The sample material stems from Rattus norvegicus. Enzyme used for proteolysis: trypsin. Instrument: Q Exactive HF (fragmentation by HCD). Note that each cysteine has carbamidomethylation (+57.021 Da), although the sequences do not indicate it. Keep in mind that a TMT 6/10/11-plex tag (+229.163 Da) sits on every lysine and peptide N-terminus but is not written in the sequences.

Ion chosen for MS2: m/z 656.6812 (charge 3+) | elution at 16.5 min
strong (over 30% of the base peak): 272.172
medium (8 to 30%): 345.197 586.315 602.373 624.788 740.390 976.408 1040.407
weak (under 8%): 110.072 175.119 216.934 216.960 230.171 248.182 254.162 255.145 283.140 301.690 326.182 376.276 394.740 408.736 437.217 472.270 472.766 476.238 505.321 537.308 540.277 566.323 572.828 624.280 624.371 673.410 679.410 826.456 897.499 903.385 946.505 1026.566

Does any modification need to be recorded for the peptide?
None to report.

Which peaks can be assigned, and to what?
376.28 y1 +K
505.32 y2 +E
602.37 y3 +P
301.69 y3(2+)
673.41 y4 +A
946.51 y7 +GSE
472.27 b2 +NQ
586.32 b3 +N
740.39 b5 +PG
283.14 int(PGQ)
437.22 int(PGPGQ)
230.17 cleaved tag

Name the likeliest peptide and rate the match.
NQNPGPGQGSEAPEK
Confidence: 0.99